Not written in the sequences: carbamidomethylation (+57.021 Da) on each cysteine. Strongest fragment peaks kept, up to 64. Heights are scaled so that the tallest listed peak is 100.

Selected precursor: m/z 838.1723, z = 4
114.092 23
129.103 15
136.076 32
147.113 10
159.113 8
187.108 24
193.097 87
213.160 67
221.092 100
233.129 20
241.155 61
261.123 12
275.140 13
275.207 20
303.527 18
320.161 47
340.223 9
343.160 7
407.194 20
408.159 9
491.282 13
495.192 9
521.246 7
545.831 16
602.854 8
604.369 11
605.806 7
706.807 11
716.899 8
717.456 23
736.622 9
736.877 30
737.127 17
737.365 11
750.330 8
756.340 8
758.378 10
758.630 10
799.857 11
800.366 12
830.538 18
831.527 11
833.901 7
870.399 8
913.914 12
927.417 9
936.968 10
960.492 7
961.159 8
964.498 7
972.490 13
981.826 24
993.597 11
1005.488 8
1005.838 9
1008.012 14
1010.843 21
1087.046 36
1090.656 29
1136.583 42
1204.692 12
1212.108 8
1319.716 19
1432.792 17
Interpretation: GYVSPYM[Oxidation]ITDTDKMEAVLDNPYILITDKK (confidence 80%); else GYVSPYMITDTDKM[Oxidation]EAVLDNPYILITDKK (confidence 20%)
Source protein: Chaperonin GroEL (groL, A0ABT6TC91) | Residues: 196-224 | Observed mass: 3348.660 Da
Interpreted peaks, assuming the first:
- b2, 221.09
- a2, 193.10
- internal VL, 213.16
- b3, 320.16
- imm Y, 136.08
- y9, 1090.66
- y25^3, 981.83
- y3-17^2, 187.11
- y6, 717.46
- y26^3, 1010.84
- y2, 275.21
- b4, 407.19
- internal PY-28, 233.13
- y11, 1319.72
- y7, 830.54
- y12, 1432.79
- y9^2, 545.83
- y1-18, 129.10
- y4, 491.28
- internal PY, 261.12
- y10, 1204.69
- y8, 993.60
- y5, 604.37
- y26^4, 758.38
- y1, 147.11
- y26^4 iso1, 758.63
- b8, 927.42
- internal PYM[Oxidation], 408.16
- internal SPYM[Oxidation], 495.19
- y10^2, 602.85
- y12^2, 716.90
- y21^2, 1212.11
- internal PYM[Oxidation]I, 521.25
- internal LDN, 343.16
- p-17^4, 833.90

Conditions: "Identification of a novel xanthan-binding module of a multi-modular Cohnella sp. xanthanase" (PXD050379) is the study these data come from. The origin of the sample is Cohnella sp. Experimental condition: strain: 56 VKM B-36720; genome: JAZDQE000000000; material: culture supernatant (secretome); extract: in-gel tryptic digest. Digestion enzyme: trypsin. Recorded with HCD fragmentation (instrument: Q Exactive HF).